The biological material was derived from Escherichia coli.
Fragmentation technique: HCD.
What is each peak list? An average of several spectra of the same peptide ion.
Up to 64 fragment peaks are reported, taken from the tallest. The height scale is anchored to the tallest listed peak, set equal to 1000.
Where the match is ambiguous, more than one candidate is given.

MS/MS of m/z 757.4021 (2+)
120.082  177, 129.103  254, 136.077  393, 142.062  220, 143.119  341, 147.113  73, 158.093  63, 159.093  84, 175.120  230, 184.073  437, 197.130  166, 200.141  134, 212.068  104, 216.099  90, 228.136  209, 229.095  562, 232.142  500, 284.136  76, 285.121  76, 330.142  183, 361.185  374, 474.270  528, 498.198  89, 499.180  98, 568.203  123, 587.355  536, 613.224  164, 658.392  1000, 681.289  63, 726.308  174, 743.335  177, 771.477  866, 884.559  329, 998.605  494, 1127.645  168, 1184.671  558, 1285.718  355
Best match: (+57.02)-GNTGENLLALLEGR (0.99)
Modifications: carbamidomethylation on the N-terminus | Formula: C63H108N20O23 | Calculated mass: 1512.7896 Da | Protein match: Small ribosomal subunit protein uS4 (rpsD, P0A7V8) | Location: 84-97 | Order not shown by the fragments: G1-N2
Fragment matches:
| m/z | ion |
|---|---|
| 175.12 | y1 |
| 232.14 | y2 |
| 361.19 | y3 |
| 474.27 | y4 |
| 587.36 | y5 |
| 658.39 | y6 |
| 771.48 | y7 |
| 884.56 | y8 |
| 998.61 | y9 |
| 1127.65 | y10 |
| 1184.67 | y11 |
| 1285.72 | y12 |
| 229.10 | b2 |
| 330.14 | b3 |
| 743.34 | b7 |
| 158.09 | y1-NH3 |
| 212.07 | b2-NH3 |
| 498.20 | b5-H2O |
| 499.18 | b5-NH3 |
| 613.22 | b6-NH3 |
| 726.31 | b7-NH3 |
| 200.14 | int NL-CO |
| 216.10 | int NT |
| 228.14 | int NL |